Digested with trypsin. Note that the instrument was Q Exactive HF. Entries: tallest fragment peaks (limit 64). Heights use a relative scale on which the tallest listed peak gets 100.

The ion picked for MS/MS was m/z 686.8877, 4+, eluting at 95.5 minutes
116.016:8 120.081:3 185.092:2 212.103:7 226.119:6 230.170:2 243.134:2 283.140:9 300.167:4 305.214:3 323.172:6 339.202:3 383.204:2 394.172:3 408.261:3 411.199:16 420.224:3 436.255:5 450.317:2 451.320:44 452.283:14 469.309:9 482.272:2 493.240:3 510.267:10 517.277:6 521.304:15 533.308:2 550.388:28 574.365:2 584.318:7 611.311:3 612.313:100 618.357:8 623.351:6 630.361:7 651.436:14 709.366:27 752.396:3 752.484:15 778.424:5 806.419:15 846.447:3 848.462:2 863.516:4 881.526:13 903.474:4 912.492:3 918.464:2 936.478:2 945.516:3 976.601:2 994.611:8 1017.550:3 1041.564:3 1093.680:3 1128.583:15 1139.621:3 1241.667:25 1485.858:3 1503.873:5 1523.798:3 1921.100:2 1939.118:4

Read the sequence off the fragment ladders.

With a charge of 4+, the precursor at m/z 686.8877 amounts to 2743.522 Da as a neutral molecule.

Take water plus a proton (19.018) as the start and read the y series from the C-terminus:
y1 451.320: +432.302 = K(+304.21)
y2 550.388: +99.068 = V
y3 651.436: +101.048 = T
y4 752.484: +101.048 = T
y5 881.526: +129.042 = E
y6 994.611: +113.085 = L/I
y7 1093.680: +99.069 = V
y ion 1503.873: +410.193 = a gap (residues unknown)
y ion 1939.118: +435.245 = a gap (residues unknown)
From the final y ion to the whole peptide (MH+): 805.41 = a gap (residues unknown)

The b-ion series, read from the N-terminus, with a start of 1.007 (one proton):
b1 452.283: +451.276 = F with the terminal +304.21
b2 612.313: +160.030 = C(+57.02)
b3 709.366: +97.053 = P
b4 806.419: +97.053 = P
b5 903.474: +97.055 = P
b7 1128.583: +225.109 = a gap, perhaps P + Q
b8 1241.667: +113.084 = L/I
b ion 1523.798: +282.131 = a gap (residues unknown)

Across the two ladders, b 1523.798 to the complement of y 1093.680: 128.06 = Q

Putting the steps together: (tmtpro)-FC(cam)PPP{225.109}L{282.131}QVLETTVK(tmtpro). This is not a full sequence. Any L could be I.

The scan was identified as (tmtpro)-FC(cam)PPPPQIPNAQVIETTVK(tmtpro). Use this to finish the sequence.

Gap 225.109 -> PQ (225.111)
Gap 282.131 -> PNA (282.133)
Peptide mass: 2743.523 Da (calculated).

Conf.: 99%
Ion assignments: 451.320 -> y1 +K(tmtpro); 550.388 -> y2 +V; 651.436 -> y3 +T; 752.484 -> y4 +T; 881.526 -> y5 +E; 994.611 -> y6 +I; 1093.680 -> y7 +V; 1503.873 -> y11; 1939.118 -> y15; 452.283 -> b1 +(tmtpro)-F; 612.313 -> b2 +C(cam); 709.366 -> b3 +P; 806.419 -> b4 +P; 903.474 -> b5 +P; 1128.583 -> b7 +PQ; 1241.667 -> b8 +I; 1523.798 -> b11 +PNA; 863.516 -> y5-H2O; 976.601 -> y6-H2O; 1485.858 -> y11-H2O; 1921.100 -> y15-H2O; 584.318 -> a2; 778.424 -> a4; 212.103 -> int. PN; 226.119 -> int. PQ; 243.134 -> int. IE; 283.140 -> int. PNA; 323.172 -> int. PPQ; 339.202 -> int. PQI; 411.199 -> int. PNAQ; 420.224 -> int. PPPQ; 436.255 -> int. PPQI; 510.267 -> int. PNAQV; 517.277 -> int. PPPPQ; 533.308 -> int. PPPQI; 623.351 -> int. PNAQVI; 630.361 -> int. PPPPQI; 120.081 -> imm(F); 305.214 -> whole tag